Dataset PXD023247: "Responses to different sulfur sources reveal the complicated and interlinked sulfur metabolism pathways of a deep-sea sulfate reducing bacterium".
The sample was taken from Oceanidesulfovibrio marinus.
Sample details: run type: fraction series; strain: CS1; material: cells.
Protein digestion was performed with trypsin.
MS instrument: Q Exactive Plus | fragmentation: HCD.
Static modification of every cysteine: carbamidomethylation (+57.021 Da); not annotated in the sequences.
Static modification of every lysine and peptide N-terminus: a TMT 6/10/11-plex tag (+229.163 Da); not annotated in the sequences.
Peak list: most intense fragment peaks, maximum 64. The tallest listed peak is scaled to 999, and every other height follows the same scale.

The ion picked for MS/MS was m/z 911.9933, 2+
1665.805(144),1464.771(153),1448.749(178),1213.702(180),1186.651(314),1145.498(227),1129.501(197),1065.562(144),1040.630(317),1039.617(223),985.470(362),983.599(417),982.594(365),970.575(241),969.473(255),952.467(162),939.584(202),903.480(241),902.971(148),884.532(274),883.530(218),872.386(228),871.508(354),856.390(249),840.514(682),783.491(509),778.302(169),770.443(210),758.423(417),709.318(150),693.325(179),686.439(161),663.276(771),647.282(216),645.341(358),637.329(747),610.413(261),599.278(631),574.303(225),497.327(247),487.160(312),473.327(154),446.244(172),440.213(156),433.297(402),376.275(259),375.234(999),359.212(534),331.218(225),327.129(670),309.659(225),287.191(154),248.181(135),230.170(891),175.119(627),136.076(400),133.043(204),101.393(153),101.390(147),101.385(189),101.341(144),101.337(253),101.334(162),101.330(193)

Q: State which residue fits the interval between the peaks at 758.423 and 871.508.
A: The match is leucine or isoleucine (L/I): gap 113.085, residue mass 113.084.

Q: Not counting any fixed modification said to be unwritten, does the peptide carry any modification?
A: No reportable modification.

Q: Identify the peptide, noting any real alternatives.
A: ESGAALLVTDFDSLR
Estimated probability: 99%
Lower-ranked matches: none

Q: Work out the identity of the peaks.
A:
175.119	y1
230.170	intact tag
331.218	a1
359.212	b1
375.234	y3
446.244	b2
574.303	b4
637.329	y5
645.341	b5
758.423	b6
871.508	b7
903.480	parent-NH3++
952.467	y8
970.575	b8
1065.562	y9
1186.651	b10
1448.749	b12
1464.771	y14
Apparently also in the isolation window: GPILCLVGPPGVGK, charge 2, m/z 911.56; its peaks: y1 376.275, y2 433.297, b3 497.327, b4 610.413, y5 686.439, b5 770.443, y6 783.491, y7 840.514, b6 883.530, y8 939.584, b7 982.594, b8 1039.617